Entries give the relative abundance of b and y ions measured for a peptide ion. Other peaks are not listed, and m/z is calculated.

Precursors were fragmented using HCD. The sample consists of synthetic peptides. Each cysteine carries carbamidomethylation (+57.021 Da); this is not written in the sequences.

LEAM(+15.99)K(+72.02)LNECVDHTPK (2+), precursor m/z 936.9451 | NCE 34
[147.113,31] y1
[243.134,54] b2
[244.166,100] y2
[314.171,53] b3
[597.299,33] y5

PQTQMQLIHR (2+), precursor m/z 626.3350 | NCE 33
[175.119,30] y1
[226.119,49] b2
[312.178,19] y2
[327.166,15] b3
[425.262,11] y3
[455.225,7] b4
[513.779,4] y8(2+)
[538.346,11] y4
[586.265,3] b5
[666.405,17] y5
[714.324,5] b6
[797.445,27] y6
[925.504,32] y7
[1026.551,100] y8
[1154.610,14] y9

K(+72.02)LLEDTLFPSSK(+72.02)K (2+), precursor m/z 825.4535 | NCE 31
[147.113,25] y1
[314.207,37] b2
[347.229,5] y2
[427.292,27] b3
[434.261,3] y3
[443.250,10] b7(2+)
[556.334,10] b4
[618.346,100] y5
[765.414,35] y6
[772.409,6] b6
[878.498,5] y7
[885.493,4] b7
[979.546,7] y8
[1094.573,4] y9
[1223.615,13] y10
[1336.699,28] y11
[1449.784,7] y12

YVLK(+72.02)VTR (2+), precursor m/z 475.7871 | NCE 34
[175.119,45] y1
[263.139,5] b2
[276.167,10] y2
[344.721,8] y5(2+)
[375.235,36] y3
[394.255,4] y6(2+)
[576.339,20] b4
[688.435,100] y5
[787.504,27] y6

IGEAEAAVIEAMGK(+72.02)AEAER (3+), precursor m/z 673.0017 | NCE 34
[171.113,5] b2
[175.119,29] y1
[300.155,6] b3
[304.162,6] y2
[371.193,9] b4
[375.199,20] y3
[388.201,3] y6(2+)
[482.232,7] y8(2+)
[500.235,3] b5
[504.241,21] y4
[571.272,11] b6
[575.278,49] y5
[582.272,3] y10(2+)
[642.309,20] b7
[741.378,37] b8
[775.394,15] y6
[832.416,100] y7
[854.462,9] b9
[857.422,3] b17(2+)
[963.456,32] y8
[983.504,7] b10
[1034.494,26] y9
[1163.536,25] y10
[1276.620,8] y11

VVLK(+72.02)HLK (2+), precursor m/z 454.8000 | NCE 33
[147.113,22] y1
[199.144,34] b2
[260.197,10] y2
[355.732,17] y5(2+)
[397.256,43] y3
[405.266,14] y6(2+)
[597.372,39] y4
[710.456,100] y5
[809.524,32] y6

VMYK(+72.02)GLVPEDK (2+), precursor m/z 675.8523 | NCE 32
[147.113,28] y1
[231.116,22] b2
[262.140,34] y2
[391.182,5] y3
[394.180,10] b3
[479.266,9] y8(2+)
[488.235,100] y4
[560.798,4] y9(2+)
[587.304,19] y5
[594.296,30] b4
[626.318,1] y10(2+)
[651.317,1] b5
[700.388,1] y6
[757.409,37] y7
[764.401,10] b6
[863.470,1] b7
[957.525,28] y8
[1089.565,2] b9
[1120.589,14] y9
[1251.629,1] y10

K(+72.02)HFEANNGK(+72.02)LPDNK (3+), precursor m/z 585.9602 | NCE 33
[131.081,1] y2(2+)
[147.113,14] y1
[237.121,6] y4(2+)
[243.129,1] b3(2+)
[261.156,33] y2
[293.663,1] y5(2+)
[307.650,1] b4(2+)
[338.182,29] b2
[343.169,1] b5(2+)
[376.183,10] y3
[393.721,1] y6(2+)
[400.190,1] b6(2+)
[457.212,4] b7(2+)
[473.235,100] y4
[479.254,1] y8(2+)
[485.251,12] b3
[485.723,3] b8(2+)
[586.320,51] y5
[614.293,16] b4
[636.315,5] y11(2+)
[685.330,16] b5
[786.436,7] y6
[799.373,16] b6
[843.457,9] y7
[913.416,5] b7
[957.500,3] y8
[970.438,41] b8
[1170.554,7] b9

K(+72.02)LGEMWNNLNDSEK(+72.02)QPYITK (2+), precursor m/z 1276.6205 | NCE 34
[147.113,14] y1
[248.160,29] y2
[314.207,14] b2
[361.245,16] y3
[371.229,30] b3
[524.308,15] y4
[621.361,100] y5
[1158.561,12] b9
[1165.610,32] y9

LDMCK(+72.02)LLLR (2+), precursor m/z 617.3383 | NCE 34
[175.119,100] y1
[229.118,58] b2
[288.203,38] y2
[360.159,7] b3
[401.287,28] y3
[514.371,42] y4
[714.487,56] y5